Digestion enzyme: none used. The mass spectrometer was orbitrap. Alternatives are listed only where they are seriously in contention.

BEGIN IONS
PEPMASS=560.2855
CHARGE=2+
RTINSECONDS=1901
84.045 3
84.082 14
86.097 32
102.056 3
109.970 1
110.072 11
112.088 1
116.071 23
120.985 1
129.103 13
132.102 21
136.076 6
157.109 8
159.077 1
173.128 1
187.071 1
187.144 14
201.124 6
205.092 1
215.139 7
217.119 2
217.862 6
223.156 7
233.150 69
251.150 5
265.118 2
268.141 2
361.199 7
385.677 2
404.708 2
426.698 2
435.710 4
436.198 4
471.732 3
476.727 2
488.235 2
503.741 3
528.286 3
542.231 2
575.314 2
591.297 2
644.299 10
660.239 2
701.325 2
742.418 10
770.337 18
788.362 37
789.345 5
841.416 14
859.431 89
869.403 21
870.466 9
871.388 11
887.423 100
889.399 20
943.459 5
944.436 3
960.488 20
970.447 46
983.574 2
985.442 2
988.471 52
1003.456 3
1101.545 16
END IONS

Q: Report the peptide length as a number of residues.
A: Residues: 10.

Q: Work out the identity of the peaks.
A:
ion	m/z
y1 +I	132.102
y2 +T	233.150
y6	591.297
b5	644.299
b6 +G	701.325
b7 +S	788.362
b8 +V	887.423
b9 +T	988.471
y2-H2O	215.139
b7-H2O	770.337
b7-H2O++	385.677
b8-H2O	869.403
b9-H2O	970.447
a8	859.431
internal-VT-CO	173.128
internal-VT	201.124
immonium E-H2O	84.045
immonium K-NH3	84.082
immonium L/I	86.097
immonium E	102.056
immonium R-NH3	112.088

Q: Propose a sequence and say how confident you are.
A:
- KERDDGSVTI - 99%